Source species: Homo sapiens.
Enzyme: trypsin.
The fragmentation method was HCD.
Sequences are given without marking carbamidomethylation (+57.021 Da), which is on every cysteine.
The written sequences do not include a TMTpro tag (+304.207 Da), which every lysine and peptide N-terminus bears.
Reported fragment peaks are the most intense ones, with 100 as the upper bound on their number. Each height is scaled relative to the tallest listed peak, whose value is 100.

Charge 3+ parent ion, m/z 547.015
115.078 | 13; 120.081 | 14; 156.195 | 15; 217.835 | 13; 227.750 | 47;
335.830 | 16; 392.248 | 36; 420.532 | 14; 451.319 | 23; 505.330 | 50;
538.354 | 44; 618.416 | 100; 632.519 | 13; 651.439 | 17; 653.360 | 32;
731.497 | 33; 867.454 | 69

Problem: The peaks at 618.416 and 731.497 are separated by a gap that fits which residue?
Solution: Subtraction gives 113.081, which matches the residue mass of leucine or isoleucine (L/I) (113.084).

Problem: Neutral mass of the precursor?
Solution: 1638.023 Da, from (m/z − 1.00728) × 3.

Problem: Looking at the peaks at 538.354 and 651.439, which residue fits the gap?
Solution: Between the peaks lies a gap of 113.085, matching leucine or isoleucine (L/I), for which the residue mass is 113.084.

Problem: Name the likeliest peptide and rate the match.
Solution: SLLIQELSK 0.99

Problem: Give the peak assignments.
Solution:
451.319  y1
538.354  y2
651.439  y3
392.248  b1
505.330  b2
618.416  b3
731.497  b4